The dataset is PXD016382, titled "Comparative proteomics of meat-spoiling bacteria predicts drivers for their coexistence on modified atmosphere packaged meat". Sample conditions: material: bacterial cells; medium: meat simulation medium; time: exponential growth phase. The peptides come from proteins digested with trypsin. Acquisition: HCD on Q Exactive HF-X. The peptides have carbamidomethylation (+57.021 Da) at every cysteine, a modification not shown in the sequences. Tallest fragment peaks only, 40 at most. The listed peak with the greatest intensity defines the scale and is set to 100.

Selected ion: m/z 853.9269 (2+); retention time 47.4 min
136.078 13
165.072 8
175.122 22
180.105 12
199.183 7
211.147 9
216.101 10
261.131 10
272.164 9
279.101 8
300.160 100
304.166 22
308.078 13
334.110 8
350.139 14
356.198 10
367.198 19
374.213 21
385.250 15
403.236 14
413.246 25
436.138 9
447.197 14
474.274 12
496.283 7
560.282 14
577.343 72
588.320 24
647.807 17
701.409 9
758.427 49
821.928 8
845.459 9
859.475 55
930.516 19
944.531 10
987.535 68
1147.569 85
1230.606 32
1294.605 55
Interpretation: ADLIM(ox)CGATGLNAVER
Reliability: very high
Alternatives: none found
Matched intensity: 77%
Bonds covered: 13 of 15
Neutral mass: 1705.839 Da
Order not fixed by the main ion series: A1-L3
Peak annotations: y1 = 175.122, internal IM(ox) = 261.131, a3 = 272.164, b3 = 300.160, y2 = 304.166, internal M(ox)C = 308.078, internal GLNA = 356.198, internal LIM(ox) = 374.213, a4 = 385.250, y3 = 403.236, b4 = 413.246, internal M(ox)CGA = 436.138, y4 = 474.274, b5-64 = 496.283, b5 = 560.282, y5 = 588.320, y12(2+) = 647.807, y6 = 701.409, y7 = 758.427, parent-64(2+) = 821.928, y8 = 859.475, y9 = 930.516, y10 = 987.535, y11 = 1147.569, y12-64 = 1230.606, y12 = 1294.605